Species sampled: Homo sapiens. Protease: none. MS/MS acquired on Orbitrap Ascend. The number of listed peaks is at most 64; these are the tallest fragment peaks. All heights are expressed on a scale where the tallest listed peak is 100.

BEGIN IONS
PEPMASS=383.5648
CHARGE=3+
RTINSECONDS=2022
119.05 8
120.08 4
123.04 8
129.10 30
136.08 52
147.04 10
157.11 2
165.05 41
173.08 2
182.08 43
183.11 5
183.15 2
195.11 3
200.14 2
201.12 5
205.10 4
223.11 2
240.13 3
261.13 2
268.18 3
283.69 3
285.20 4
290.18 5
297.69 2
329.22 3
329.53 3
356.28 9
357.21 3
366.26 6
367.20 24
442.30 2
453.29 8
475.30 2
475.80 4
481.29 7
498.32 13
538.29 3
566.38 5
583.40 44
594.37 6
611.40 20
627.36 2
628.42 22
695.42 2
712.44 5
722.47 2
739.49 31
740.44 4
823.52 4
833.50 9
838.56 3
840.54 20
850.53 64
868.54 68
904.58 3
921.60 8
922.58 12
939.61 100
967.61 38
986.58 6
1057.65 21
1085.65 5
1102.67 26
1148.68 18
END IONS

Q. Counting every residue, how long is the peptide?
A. 9 residues in total.

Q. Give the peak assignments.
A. 136.08 [Y immonium], 182.08 [y1], 261.13 [y4-NH3^2], 268.18 [b2-NH3], 285.20 [b2], 297.69 [b5-NH3^2], 356.28 [a3], 357.21 [int(KEV)], 366.26 [b3-H2O], 475.30 [b8-H2O^2], 475.80 [b8-NH3^2], 481.29 [b4-NH3], 498.32 [b4], 538.29 [y4], 583.40 [a5], 594.37 [b5-NH3], 611.40 [b5], 722.47 [b6-NH3], 739.49 [b6], 840.54 [a7], 850.53 [b7-H2O], 868.54 [b7], 939.61 [a8], 967.61 [b8], 1148.68 [parent]

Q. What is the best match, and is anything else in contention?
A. {"RKVNIKEVY": 0.99}